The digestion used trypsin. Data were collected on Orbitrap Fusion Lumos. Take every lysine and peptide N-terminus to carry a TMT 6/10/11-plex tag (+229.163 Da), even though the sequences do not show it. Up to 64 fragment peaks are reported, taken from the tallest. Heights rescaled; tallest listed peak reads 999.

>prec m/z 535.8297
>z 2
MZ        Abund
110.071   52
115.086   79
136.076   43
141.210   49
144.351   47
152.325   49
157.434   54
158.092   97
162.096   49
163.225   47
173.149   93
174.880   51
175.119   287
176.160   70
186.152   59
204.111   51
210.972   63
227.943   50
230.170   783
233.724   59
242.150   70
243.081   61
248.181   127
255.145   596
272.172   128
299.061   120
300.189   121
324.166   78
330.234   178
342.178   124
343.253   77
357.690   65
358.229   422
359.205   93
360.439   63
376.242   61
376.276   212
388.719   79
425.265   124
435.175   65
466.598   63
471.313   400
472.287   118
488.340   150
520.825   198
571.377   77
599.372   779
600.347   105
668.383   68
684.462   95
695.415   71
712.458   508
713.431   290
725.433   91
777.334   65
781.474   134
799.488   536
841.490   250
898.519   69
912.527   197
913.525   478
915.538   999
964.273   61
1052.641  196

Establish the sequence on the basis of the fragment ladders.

For precursor m/z 535.8297 and charge 2+: neutral mass 1069.645 Da.

The y series goes from the C-terminus, and its starting value is water plus a proton (19.018):
y1 175.119: +156.101 = R
y2 272.172: +97.053 = P
y3 359.205: +87.033 = S
y4 472.287: +113.082 = L/I
y5 600.347: +128.060 = Q
y6 713.431: +113.084 = L/I
From the last y ion to the intact peptide (MH+): 357.22 = Q with the terminal +229.16

Start at 1.007 (a proton) and follow the b series from the N-terminus:
b1 358.229: +357.222 = Q with the terminal +229.16
b2 471.313: +113.084 = L/I
b3 599.372: +128.059 = Q
b4 712.458: +113.086 = L/I
b5 799.488: +87.030 = S
How far from the last b ion to MH+ minus water? 253.15 = a gap consistent with P + R

Assigned peptide QLQLSPR, theoretical mass 1069.645 Da. The mass differences alone cannot distinguish L from I.

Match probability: 99%
Peak identities: y1-NH3 at 158.092, y1 at 175.119, whole tag at 230.170, LQ internal at 242.150, y2-NH3 at 255.145, y2 at 272.172, a1 at 330.234, y3-NH3 at 342.178, b1 at 358.229, y3 at 359.205, b2 at 471.313, y4 at 472.287, a3 at 571.377, b3 at 599.372, y5 at 600.347, a4 at 684.462, y6-H2O at 695.415, b4 at 712.458, y6 at 713.431, b5-H2O at 781.474, b5 at 799.488